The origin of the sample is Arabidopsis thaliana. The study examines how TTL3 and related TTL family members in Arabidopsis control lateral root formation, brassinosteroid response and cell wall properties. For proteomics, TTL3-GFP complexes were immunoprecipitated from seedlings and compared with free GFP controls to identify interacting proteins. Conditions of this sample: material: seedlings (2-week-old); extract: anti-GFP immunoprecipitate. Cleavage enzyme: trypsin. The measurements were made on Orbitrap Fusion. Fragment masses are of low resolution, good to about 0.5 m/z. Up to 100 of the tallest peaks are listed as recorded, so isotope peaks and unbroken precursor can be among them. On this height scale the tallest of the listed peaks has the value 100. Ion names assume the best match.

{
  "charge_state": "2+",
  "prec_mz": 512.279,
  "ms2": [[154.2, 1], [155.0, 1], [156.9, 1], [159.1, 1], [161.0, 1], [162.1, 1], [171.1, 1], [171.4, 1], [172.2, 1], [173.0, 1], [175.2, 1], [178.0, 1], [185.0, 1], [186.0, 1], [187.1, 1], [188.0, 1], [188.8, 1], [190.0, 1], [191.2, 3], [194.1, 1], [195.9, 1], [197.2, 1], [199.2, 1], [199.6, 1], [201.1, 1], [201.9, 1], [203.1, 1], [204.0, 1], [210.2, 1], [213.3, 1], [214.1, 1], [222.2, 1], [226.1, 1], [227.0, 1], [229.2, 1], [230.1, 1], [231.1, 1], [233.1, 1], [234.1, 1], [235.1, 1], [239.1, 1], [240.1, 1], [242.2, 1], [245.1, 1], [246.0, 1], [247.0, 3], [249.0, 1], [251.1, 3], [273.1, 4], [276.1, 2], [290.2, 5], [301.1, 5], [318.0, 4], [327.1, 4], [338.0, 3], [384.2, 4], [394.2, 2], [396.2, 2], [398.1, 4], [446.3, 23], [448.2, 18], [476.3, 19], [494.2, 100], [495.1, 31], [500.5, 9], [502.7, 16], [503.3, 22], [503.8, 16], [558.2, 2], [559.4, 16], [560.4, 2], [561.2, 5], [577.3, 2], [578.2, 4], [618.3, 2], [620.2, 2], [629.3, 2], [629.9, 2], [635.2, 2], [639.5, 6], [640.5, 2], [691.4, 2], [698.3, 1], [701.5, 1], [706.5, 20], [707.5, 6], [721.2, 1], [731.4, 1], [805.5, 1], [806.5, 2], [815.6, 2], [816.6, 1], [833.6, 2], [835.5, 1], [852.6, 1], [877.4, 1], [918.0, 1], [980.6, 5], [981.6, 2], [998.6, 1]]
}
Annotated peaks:
mz,ion
276.1,y2+
446.3,y4+
559.4,y5+
706.5,y6+
318.0,b2+
578.2,b4+
301.1,b2-NH3+
448.2,b3-NH3+
561.2,b4-NH3+
618.3,b5-NH3+
290.2,a2+
503.3,parent-H2O++
707.5,y6+ M+1
Proposed sequence: [+26.0157]-QYFLGLEK
Estimated confidence: 0.75
Competing matches: anything else (0.25)